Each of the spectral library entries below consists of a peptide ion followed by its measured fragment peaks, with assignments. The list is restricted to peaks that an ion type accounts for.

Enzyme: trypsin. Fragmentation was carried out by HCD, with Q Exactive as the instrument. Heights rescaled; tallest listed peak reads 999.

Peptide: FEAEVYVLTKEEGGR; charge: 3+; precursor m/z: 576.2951
mz[120.081]=999 imm(F)|mz[136.076]=145 imm(Y)|mz[173.092]=75 int EA-CO|mz[175.119]=27 y1|mz[183.076]=29 int EA-H2O|
mz[185.165]=22 int VL-CO|mz[187.144]=12 int LT-CO|mz[201.087]=261 int EA|mz[201.123]=47 int EV-CO|mz[213.159]=16 int VL|
mz[215.139]=15 int LT|mz[229.118]=48 int EV|mz[230.150]=28 int TK|mz[235.144]=122 int VY-CO|mz[249.123]=652 a2|
mz[263.139]=136 int VY|mz[277.118]=342 b2|mz[289.162]=79 y3|mz[300.155]=202 int AEV|mz[312.119]=36 int EAE-H2O|
mz[330.129]=56 int EAE|mz[338.175]=28 y6++|mz[348.155]=45 b3|mz[362.207]=39 int VYV|mz[374.171]=15 int EVY-H2O|
mz[376.223]=19 int YVL|mz[388.698]=34 y7++|mz[392.182]=36 int EVY|mz[418.204]=67 y4|mz[429.198]=20 int EAEV|
mz[445.240]=74 y8++|mz[463.219]=70 int AEVY|mz[477.199]=18 b4|mz[485.768]=11 y9-H2O++|mz[491.250]=13 int EVYV|
mz[494.775]=65 y9++|mz[529.236]=15 y5-H2O|mz[547.247]=135 y5|mz[625.840]=108 y11++|mz[675.341]=129 y6|
mz[681.356]=24 y12-H2O++|mz[690.361]=55 y12++|mz[725.880]=187 y13++|mz[758.378]=12 y7-H2O|mz[759.369]=12 y7-NH3|
mz[776.389]=299 y7|mz[781.399]=16 y14-H2O++|mz[781.897]=26 y14-H2O++ iso1|mz[790.403]=33 y14++|mz[790.903]=39 y14++ iso1|
mz[871.462]=17 y8-H2O|mz[872.450]=16 y8-NH3|mz[889.473]=397 y8|mz[988.542]=208 y9|mz[1151.605]=174 y10|
mz[1250.677]=34 y11
Est. probability: 0.99

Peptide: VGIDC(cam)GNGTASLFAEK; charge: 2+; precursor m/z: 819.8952
mz[120.081]=350 imm(F)|mz[129.102]=679 a2|mz[130.086]=269 y1-NH3|mz[133.043]=206 imm(C(cam))|mz[143.118]=391 int GI-CO|
mz[147.113]=579 y1|mz[157.097]=325 b2|mz[159.077]=72 int GT|mz[171.113]=317 int GI|mz[173.092]=53 int TA|
mz[183.113]=105 int SL-H2O|mz[201.087]=92 int AE|mz[201.123]=180 int SL|mz[218.059]=88 int C(cam)G|mz[219.113]=97 int FA|
mz[229.118]=259 int ID|mz[242.186]=63 a3|mz[248.070]=111 int DC(cam)-CO|mz[258.145]=458 y2-H2O|mz[270.181]=268 b3|
mz[276.065]=383 int DC(cam)|mz[276.155]=441 y2|mz[286.140]=429 int GID|mz[332.102]=127 int C(cam)GN|mz[333.086]=84 int DC(cam)G|
mz[347.192]=920 y3|mz[348.156]=81 int FAE|mz[367.197]=90 b4-H2O|mz[385.208]=514 b4|mz[389.150]=58 int IDC(cam)|
mz[419.230]=58 int ASLF|mz[446.171]=82 int GIDC(cam)|mz[447.129]=80 int DC(cam)GN|mz[494.261]=939 y4|mz[545.239]=67 b5|
mz[607.345]=344 y5|mz[618.787]=57 y12-H2O++|mz[619.281]=90 y12-NH3++|mz[627.794]=53 y12++|mz[676.796]=65 y13-NH3++|
mz[694.377]=596 y6|mz[716.302]=60 b7|mz[765.414]=527 y7|mz[810.885]=63 precursor-H2O++|mz[811.386]=93 precursor-NH3++|
mz[866.461]=322 y8|mz[905.480]=82 y9-H2O|mz[923.483]=862 y9|mz[1014.429]=79 b11-H2O|mz[1020.501]=70 y10-NH3|
mz[1037.526]=403 y10|mz[1076.541]=79 y11-H2O|mz[1077.527]=200 y11-NH3|mz[1094.549]=999 y11|mz[1127.514]=58 b12-H2O|
mz[1145.524]=62 b12|mz[1237.557]=102 y12-NH3|mz[1254.580]=529 y12|mz[1351.596]=91 y13-H2O|mz[1352.589]=114 y13-NH3|
mz[1369.606]=785 y13|mz[1539.705]=71 y15
Est. probability: 0.99

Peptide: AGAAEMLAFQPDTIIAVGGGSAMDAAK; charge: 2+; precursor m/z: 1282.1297
mz[200.103]=163 b3|mz[201.087]=132 int AE|mz[213.087]=63 int PD|mz[216.098]=48 int GSA|mz[218.149]=49 y2|
mz[226.118]=103 int QP|mz[243.145]=48 a4|mz[245.131]=69 int ML|mz[261.090]=61 int EM|mz[271.139]=149 b4|
mz[272.124]=68 int AAE|mz[276.134]=67 int FQ|mz[289.186]=96 y3|mz[296.124]=60 int PDT-H2O|mz[314.133]=98 int PDT|
mz[316.168]=76 int MLA|mz[329.145]=101 int GAAE|mz[332.127]=147 int AEM|mz[347.172]=52 int AFQ|mz[356.163]=76 int EML-H2O|
mz[374.174]=50 int EML|mz[382.171]=119 b5-H2O|mz[400.182]=186 b5|mz[403.164]=47 int AAEM|mz[404.213]=101 y4|
mz[427.219]=59 int PDTI|mz[444.227]=65 int AFQP|mz[445.210]=51 int AEML|mz[503.229]=57 a6|mz[513.213]=64 b6-H2O|
mz[531.222]=266 b6|mz[535.254]=92 y5|mz[540.302]=58 int PDTII|mz[606.290]=62 y6|mz[611.338]=116 int PDTIIA|
mz[616.312]=92 a7|mz[626.297]=124 b7-H2O|mz[644.306]=289 b7|mz[687.349]=64 a8|mz[697.335]=84 b8-H2O|
mz[715.343]=309 b8|mz[750.340]=129 y8|mz[807.366]=163 y9|mz[844.401]=59 b9-H2O|mz[862.413]=123 b9|
mz[864.386]=743 y10|mz[963.454]=246 y11|mz[990.470]=77 b10|mz[1034.493]=432 y12|mz[1147.575]=193 y13|
mz[1361.702]=106 y15|mz[1573.786]=726 y17|mz[1574.790]=999 y17 iso1|mz[1683.834]=57 y18-H2O|mz[1684.823]=205 y18-NH3|
mz[1701.844]=61 y18|mz[1702.858]=110 y18 iso1|mz[1848.921]=119 y19|mz[1849.918]=186 y19 iso1|mz[1919.954]=118 y20|
mz[1920.959]=212 y20 iso1
Est. probability: 0.99

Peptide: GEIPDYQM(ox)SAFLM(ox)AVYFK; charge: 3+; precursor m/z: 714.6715
mz[159.076]=460 a2|mz[187.071]=999 b2|mz[272.161]=114 a3|mz[276.170]=53 y2-H2O|mz[294.181]=502 y2|
mz[300.155]=210 b3|mz[318.148]=128 int M(ox)AV|mz[326.171]=52 int IPD|mz[332.164]=69 int LM(ox)A|mz[334.175]=52 int AVY|
mz[376.150]=255 int PDY|mz[407.156]=41 int DYQ|mz[408.194]=82 int FLM(ox)|mz[431.232]=47 int LM(ox)AV|mz[444.237]=44 y7++|
mz[457.245]=640 y3|mz[479.232]=62 int AFLM(ox)|mz[504.209]=336 int PDYQ|mz[556.313]=183 y4|mz[627.350]=295 y5|
mz[651.244]=171 int PDYQM(ox)|mz[710.387]=225 y6-CH4SO|mz[738.276]=82 int PDYQM(ox)S|mz[774.385]=285 y6|mz[823.471]=167 y7-CH4SO|
mz[887.469]=220 y7|mz[889.927]=91 y15-CH4SO++|mz[921.926]=81 y15++|mz[922.427]=102 y15++ iso1|mz[970.541]=226 y8-CH4SO|
mz[1034.538]=274 y8|mz[1041.576]=85 y9-CH4SO|mz[1105.576]=78 y9|mz[1128.613]=86 y10-CH4SO|mz[1192.609]=115 y10|
mz[1255.527]=42 b11|mz[1275.645]=101 y11-CH4SO|mz[1339.641]=46 y11|mz[1340.639]=49 y11 iso1
Est. probability: 0.99

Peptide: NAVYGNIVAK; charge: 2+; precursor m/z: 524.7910
mz[84.081]=73 imm(K-NH3)|mz[86.097]=318 imm(L/I)|mz[87.056]=144 a1|mz[129.102]=120 y1-H2O|mz[130.086]=45 y1-NH3|
mz[136.075]=286 imm(Y)|mz[143.118]=105 int AV-CO|mz[147.112]=133 y1|mz[158.092]=999 a2|mz[169.061]=43 b2-NH3|
mz[171.112]=44 int AV|mz[172.071]=52 int GN|mz[185.164]=144 int IV-CO|mz[186.087]=881 b2|mz[200.139]=58 y2-H2O|
mz[201.123]=25 y2-NH3|mz[213.159]=25 int IV|mz[218.149]=140 y2|mz[221.092]=27 int YG|mz[228.134]=34 int NI|
mz[235.143]=70 int VY-CO|mz[257.160]=75 a3|mz[263.138]=36 int VY|mz[267.145]=75 b3-H2O|mz[268.128]=147 b3-NH3|
mz[285.155]=546 b3|mz[317.217]=203 y3|mz[327.202]=20 int NIV|mz[335.134]=219 int YGN|mz[382.718]=41 y7++|
mz[384.223]=50 int GNIV|mz[420.223]=129 a4|mz[430.301]=23 y4|mz[434.203]=64 int VYGN|mz[448.218]=123 b4|
mz[505.239]=24 b5|mz[544.344]=35 y5|mz[601.365]=215 y6|mz[764.428]=442 y7|mz[863.497]=143 y8
Est. probability: 0.99